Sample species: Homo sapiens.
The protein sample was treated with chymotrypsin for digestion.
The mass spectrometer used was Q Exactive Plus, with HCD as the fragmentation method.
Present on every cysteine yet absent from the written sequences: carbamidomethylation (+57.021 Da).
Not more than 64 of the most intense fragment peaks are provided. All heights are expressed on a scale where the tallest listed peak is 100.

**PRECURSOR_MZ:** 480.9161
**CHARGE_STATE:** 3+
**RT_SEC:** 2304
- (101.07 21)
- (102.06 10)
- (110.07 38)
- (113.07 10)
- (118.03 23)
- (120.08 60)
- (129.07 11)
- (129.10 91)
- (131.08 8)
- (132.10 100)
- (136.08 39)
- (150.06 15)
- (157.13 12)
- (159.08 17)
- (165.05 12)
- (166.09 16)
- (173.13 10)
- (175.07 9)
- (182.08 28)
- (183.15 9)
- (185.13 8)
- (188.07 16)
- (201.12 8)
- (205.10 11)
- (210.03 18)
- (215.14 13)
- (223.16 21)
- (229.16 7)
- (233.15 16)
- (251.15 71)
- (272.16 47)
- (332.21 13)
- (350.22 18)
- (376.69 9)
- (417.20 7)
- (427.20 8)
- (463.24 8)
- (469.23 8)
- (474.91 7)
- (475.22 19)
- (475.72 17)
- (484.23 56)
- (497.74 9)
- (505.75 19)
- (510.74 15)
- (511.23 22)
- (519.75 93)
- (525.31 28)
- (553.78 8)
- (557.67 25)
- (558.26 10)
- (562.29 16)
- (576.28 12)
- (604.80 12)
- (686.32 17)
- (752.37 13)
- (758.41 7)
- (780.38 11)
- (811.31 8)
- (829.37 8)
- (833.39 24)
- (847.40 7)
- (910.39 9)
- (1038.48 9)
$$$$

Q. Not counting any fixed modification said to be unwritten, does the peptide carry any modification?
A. No, none.

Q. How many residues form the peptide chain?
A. 13 residues long.

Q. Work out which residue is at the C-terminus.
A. Leucine or isoleucine, i.e. L/I.

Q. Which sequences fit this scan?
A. KVEEEHTNAIGTL - very strong

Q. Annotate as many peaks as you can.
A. y1 = 132.10, y2 = 233.15, b7++ = 427.20, b8++ = 484.23, b9 = 1038.48, b9++ = 519.75, b10++ = 576.28, b11++ = 604.80, y2-H2O = 215.14, y3-H2O = 272.16, b4-NH3 = 469.23, b8-H2O++ = 475.22, b8-NH3++ = 475.72, b9-H2O++ = 510.74, b9-NH3++ = 511.23, parent-H2O+++ = 474.91, Imm-E = 102.06, Imm-H = 110.07